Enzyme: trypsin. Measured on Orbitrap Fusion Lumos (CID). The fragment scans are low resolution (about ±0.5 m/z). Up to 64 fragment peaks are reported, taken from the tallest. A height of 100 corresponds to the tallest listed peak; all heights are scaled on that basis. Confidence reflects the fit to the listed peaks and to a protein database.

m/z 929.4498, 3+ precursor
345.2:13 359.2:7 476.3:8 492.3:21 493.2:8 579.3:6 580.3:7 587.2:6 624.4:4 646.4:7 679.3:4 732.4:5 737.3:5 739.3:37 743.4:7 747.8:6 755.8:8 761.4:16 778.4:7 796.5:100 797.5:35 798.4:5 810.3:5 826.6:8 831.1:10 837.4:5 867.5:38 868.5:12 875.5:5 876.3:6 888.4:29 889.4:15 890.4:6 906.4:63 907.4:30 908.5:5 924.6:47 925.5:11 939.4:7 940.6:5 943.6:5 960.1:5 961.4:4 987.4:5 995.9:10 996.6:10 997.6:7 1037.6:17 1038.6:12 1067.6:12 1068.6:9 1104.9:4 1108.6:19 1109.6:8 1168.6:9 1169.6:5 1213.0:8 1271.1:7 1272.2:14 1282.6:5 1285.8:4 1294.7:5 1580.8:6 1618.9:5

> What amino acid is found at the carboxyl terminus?
Arginine, symbol R.

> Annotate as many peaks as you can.
- 345.2: y3 +VAR
- 492.3: y4 +F
- 579.3: y5 +S
- 739.3: y6 +C[Carbamidomethyl]
- 796.5: y7 +G
- 867.5: y8 +A
- 924.6: y9 +G
- 1037.6: y10 +L
- 1108.6: y11 +A
- 1294.7: y13 +SV
- 1618.9: y16 +NPL
- 810.3: y16^2
- 646.4: b7
- 761.4: b8 +D
- 1168.6: b11 +YPF
- 1282.6: b12 +N
- 875.5: b17^2
- 995.9: b20^2 +LGA
- 1271.1: b25^2
- 778.4: y7-H2O
- 743.4: b8-H2O
- 906.4: b9-H2O
- 831.1: b16-H2O^2
- 493.2: y4 13C
- 797.5: y7 13C
- 868.5: y8 13C
- 907.4: b9-H2O 13C
- 925.5: y9 13C
- 1038.6: y10 13C
- 1109.6: y11 13C
- 1169.6: b11 13C

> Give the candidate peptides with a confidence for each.
SSPMGSVDYPFNPLSVALGAGC[Carbamidomethyl]SFVAR
Confidence: 0.99

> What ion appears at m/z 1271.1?
m/z: 1271.1 | Ion: b25^2 | Description: the first 25 residues (SSPMGSVDYPFNPLSVALGAGCSFV), charge 2+

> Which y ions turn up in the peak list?
y3, y4, y5, y6, y7, y8, y9, y10, y11, y13 and y16.

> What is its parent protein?
2-oxoglutarate ferredoxin oxidoreductase subunit beta (H641_09255, U1GE20), residues 171 to 197 (shared; other genes: 1).

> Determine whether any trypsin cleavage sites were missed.
No.